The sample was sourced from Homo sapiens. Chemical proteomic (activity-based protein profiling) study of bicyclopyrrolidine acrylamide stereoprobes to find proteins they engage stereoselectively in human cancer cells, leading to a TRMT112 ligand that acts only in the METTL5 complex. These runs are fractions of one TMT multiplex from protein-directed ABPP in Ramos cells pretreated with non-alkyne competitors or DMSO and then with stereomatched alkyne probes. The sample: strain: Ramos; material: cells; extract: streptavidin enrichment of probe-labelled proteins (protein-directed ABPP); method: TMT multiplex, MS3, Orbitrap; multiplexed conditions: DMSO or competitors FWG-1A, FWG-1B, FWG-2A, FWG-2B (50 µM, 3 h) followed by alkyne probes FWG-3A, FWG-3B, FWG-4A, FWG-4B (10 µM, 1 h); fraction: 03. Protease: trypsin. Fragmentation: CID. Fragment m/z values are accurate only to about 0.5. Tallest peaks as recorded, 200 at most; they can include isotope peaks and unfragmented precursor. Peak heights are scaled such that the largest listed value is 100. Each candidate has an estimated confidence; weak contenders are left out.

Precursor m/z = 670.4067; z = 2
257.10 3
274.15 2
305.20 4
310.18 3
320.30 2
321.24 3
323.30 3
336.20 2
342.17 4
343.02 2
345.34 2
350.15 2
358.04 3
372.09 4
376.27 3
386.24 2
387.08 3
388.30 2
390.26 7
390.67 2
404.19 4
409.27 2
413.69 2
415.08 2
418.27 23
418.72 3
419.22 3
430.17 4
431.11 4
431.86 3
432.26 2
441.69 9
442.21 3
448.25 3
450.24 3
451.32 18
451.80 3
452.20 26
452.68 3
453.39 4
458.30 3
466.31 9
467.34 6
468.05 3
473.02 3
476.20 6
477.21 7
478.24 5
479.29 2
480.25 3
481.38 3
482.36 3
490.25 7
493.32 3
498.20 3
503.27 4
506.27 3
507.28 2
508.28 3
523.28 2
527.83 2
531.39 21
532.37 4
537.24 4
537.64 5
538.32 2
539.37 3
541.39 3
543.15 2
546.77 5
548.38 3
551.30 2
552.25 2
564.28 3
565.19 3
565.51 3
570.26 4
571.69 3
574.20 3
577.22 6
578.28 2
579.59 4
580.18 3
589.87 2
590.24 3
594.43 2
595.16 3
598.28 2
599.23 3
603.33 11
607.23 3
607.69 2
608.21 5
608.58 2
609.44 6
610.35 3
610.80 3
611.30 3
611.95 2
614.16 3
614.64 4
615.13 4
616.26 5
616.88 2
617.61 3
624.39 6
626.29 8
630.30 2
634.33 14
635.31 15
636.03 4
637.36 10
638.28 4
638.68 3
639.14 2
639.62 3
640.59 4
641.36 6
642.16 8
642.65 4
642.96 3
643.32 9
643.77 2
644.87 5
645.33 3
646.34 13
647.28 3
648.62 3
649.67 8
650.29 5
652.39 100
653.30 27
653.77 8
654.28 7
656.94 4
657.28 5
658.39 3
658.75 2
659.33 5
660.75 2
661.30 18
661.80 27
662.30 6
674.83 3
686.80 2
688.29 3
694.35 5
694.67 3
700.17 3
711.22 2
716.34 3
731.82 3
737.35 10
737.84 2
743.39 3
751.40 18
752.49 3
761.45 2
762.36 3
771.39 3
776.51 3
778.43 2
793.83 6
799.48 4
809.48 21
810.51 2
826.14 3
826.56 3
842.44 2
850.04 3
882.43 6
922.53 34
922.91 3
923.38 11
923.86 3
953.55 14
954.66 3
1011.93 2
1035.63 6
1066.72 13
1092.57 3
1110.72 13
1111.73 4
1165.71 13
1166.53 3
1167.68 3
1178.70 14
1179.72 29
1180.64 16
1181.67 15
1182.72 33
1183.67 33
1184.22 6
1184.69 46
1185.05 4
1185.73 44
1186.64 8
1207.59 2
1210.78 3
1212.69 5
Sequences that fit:
1. [+304.2071]-LLYGMALVR: confident
Modifications: a TMTpro tag on the N-terminus
Elemental formula: C56[13C]7H107N13[15N]2O14S
Calculated monoisotopic mass: 1338.8018 Da
Intensity explained: 17%
Backbone bonds with an ion: 8 of 8
Source protein: Ribosomal biogenesis protein LAS1L (LAS1L, Q9Y4W2)
Protein positions: 113-121
Organism: Homo sapiens
Residues whose order the peaks leave open: none
What each peak is:
922.53  y8
418.27  b1
809.48  y7
531.39  b2
661.30  precursor-H2O^2
751.40  b4
953.55  b6
646.34  y6
1165.71  b8
1066.72  b7
390.26  a1
532.37  b2 M+1
647.28  y6 M+1
954.66  b6 M+1
1166.53  b8 M+1
458.30  y4
752.49  b4 M+1
810.51  y7 M+1
274.15  y2